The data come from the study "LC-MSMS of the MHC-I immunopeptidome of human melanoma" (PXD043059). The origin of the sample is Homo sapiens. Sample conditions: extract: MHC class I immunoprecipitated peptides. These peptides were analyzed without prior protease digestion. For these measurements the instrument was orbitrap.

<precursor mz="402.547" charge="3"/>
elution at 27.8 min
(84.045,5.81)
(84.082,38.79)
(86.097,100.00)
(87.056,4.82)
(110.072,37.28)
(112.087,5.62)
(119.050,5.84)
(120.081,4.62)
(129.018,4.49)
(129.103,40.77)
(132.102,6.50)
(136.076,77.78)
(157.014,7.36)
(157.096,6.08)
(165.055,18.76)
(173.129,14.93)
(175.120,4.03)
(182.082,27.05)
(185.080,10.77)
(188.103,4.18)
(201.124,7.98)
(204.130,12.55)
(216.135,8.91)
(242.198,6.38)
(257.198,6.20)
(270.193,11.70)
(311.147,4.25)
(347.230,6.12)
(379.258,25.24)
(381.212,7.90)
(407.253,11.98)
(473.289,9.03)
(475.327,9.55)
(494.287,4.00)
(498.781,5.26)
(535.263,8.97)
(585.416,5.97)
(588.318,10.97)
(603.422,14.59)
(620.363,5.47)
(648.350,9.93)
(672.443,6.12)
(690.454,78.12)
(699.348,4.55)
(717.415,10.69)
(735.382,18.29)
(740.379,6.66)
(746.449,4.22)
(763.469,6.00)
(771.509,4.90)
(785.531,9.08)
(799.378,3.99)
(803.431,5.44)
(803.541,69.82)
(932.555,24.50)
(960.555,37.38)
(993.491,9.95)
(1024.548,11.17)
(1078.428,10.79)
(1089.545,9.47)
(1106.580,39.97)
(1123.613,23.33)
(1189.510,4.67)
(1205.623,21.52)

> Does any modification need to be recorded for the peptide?
Yes, record oxidation on M7.

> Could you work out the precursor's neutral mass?
By the relation M = (m/z − 1.00728) × 3, M is 1204.619 Da.

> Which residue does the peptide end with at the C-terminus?
Tyrosine, symbol Y.

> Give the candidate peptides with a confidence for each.
#1 RLHSLRM(+15.99)GGY (99%)

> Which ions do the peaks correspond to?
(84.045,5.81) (unknown)
(84.082,38.79) (unknown)
(86.097,100.00) (immonium L/I)
(87.056,4.82) (unknown)
(110.072,37.28) (immonium H)
(112.087,5.62) (immonium R-NH3)
(119.050,5.84) (unknown)
(120.081,4.62) (unknown)
(129.018,4.49) (unknown)
(129.103,40.77) (unknown)
(132.102,6.50) (unknown)
(136.076,77.78) (immonium Y)
(157.014,7.36) (unknown)
(157.096,6.08) (unknown)
(165.055,18.76) (unknown)
(173.129,14.93) (unknown)
(175.120,4.03) (unknown)
(182.082,27.05) (y1)
(185.080,10.77) (unknown)
(188.103,4.18) (unknown)
(201.124,7.98) (unknown)
(204.130,12.55) (b3^2+)
(216.135,8.91) (unknown)
(242.198,6.38) (a2)
(257.198,6.20) (unknown)
(270.193,11.70) (b2)
(311.147,4.25) (unknown)
(347.230,6.12) (unknown)
(379.258,25.24) (a3)
(381.212,7.90) (parent-CH4SO^3+)
(407.253,11.98) (b3)
(473.289,9.03) (unknown)
(475.327,9.55) (unknown)
(494.287,4.00) (b4)
(498.781,5.26) (unknown)
(535.263,8.97) (y5-CH4SO)
(585.416,5.97) (unknown)
(588.318,10.97) (unknown)
(603.422,14.59) (unknown)
(620.363,5.47) (unknown)
(648.350,9.93) (y6-CH4SO)
(672.443,6.12) (unknown)
(690.454,78.12) (unknown)
(699.348,4.55) (unknown)
(717.415,10.69) (unknown)
(735.382,18.29) (y7-CH4SO)
(740.379,6.66) (unknown)
(746.449,4.22) (b6-NH3)
(763.469,6.00) (b6)
(771.509,4.90) (unknown)
(785.531,9.08) (unknown)
(799.378,3.99) (y7)
(803.431,5.44) (unknown)
(803.541,69.82) (unknown)
(932.555,24.50) (unknown)
(960.555,37.38) (b9-CH4SO)
(993.491,9.95) (unknown)
(1024.548,11.17) (b9)
(1078.428,10.79) (unknown)
(1089.545,9.47) (unknown)
(1106.580,39.97) (unknown)
(1123.613,23.33) (unknown)
(1189.510,4.67) (unknown)
(1205.623,21.52) (parent)

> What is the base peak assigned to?
m/z 86.097 is due to immonium L/I, that is, the immonium ion of leucine or isoleucine.

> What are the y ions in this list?
y1 and y7.

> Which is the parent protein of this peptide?
F-box/LRR-repeat protein 12 (FBXL12, Q9NXK8), residues 70 to 79.